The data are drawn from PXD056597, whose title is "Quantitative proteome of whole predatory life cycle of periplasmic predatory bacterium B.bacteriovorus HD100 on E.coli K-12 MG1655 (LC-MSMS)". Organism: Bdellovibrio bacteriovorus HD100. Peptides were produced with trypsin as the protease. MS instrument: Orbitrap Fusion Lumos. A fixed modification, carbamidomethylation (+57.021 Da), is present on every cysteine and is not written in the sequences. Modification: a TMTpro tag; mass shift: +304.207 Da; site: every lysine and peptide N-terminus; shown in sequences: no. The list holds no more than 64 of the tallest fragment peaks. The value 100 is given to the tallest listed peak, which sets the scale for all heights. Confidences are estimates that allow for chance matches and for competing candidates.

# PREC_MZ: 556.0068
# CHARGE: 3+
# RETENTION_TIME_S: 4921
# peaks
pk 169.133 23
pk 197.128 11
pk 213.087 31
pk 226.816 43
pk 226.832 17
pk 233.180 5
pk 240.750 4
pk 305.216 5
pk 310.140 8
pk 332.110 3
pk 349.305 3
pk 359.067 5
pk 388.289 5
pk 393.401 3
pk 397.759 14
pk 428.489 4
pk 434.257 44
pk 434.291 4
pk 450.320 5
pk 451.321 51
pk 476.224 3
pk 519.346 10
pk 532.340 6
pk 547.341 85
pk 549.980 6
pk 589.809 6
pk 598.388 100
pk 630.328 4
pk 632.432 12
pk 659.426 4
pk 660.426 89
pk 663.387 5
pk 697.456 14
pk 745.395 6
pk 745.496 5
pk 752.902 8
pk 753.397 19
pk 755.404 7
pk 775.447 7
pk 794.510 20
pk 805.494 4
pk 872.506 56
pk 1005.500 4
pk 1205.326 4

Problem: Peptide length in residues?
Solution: The peptide is 9 residues long.

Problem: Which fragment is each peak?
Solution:
169.133: PV-CO internal
197.128: PV internal
213.087: PD internal
305.216: whole tag
310.140: PDP internal
397.759: y4++
434.257: b1
434.291: y1-NH3
451.321: y1
519.346: a2
547.341: b2
598.388: y2
632.432: a3
660.426: b3
697.456: y3
794.510: y4
872.506: b5

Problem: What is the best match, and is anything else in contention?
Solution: EIIPDPVFK
Posterior probability: 99%

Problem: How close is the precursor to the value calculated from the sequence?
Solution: Referenced to the computed m/z of 556.0072, the error is -0.8 ppm.

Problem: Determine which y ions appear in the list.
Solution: y1, y2, y3 and y4.

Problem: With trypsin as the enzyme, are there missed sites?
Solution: Zero missed sites.

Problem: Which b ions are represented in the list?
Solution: b1, b2, b3 and b5.